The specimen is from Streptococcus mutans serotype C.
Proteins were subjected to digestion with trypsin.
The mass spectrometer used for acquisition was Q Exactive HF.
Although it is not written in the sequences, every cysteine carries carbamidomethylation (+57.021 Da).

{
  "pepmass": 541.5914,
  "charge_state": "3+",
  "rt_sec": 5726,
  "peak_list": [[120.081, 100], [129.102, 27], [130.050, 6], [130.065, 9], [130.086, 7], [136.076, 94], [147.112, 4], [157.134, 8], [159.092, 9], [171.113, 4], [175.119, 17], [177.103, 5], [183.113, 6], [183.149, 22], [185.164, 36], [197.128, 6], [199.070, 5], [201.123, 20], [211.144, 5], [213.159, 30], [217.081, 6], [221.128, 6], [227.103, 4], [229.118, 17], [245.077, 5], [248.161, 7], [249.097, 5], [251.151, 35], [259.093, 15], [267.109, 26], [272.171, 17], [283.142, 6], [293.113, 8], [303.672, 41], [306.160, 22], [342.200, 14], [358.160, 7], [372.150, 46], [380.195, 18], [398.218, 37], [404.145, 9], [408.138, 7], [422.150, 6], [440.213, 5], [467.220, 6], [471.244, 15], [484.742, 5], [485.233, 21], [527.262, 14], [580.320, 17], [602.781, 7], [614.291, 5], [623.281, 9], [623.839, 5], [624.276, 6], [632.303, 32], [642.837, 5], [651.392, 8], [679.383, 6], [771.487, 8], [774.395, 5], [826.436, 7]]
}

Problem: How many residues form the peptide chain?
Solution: Peptide length = 13 residues.

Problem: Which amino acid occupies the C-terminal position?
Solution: Residue: serine (S).

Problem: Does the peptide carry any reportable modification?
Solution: No, there is none to report.

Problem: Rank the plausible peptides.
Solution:
- IVEEYEDLFLHES, probability 99%

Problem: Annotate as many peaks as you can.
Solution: 372.150 -> y3; 485.233 -> y4; 632.303 -> y5; 213.159 -> b2; 342.200 -> b3; 471.244 -> b4; 217.081 -> y2-H2O; 467.220 -> y4-H2O; 614.291 -> y5-H2O; 185.164 -> a2; 201.123 -> internal VE-CO; 229.118 -> internal VE; 245.077 -> internal ED; 249.097 -> internal HE-H2O; 251.151 -> internal LH; 259.093 -> internal EE; 267.109 -> internal HE; 293.113 -> internal EY; 358.160 -> internal VEE; 398.218 -> internal FLH; 408.138 -> internal YED; 527.262 -> internal FLHE; 120.081 -> F immonium; 136.076 -> Y immonium

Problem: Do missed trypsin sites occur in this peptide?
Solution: Missed sites: 0.

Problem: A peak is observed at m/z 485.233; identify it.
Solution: Peak m/z 485.233 -> y4: the last 4 residues (LHES), charge 1+.

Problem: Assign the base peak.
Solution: mz=120.081; ion=F immonium; description=the immonium ion of phenylalanine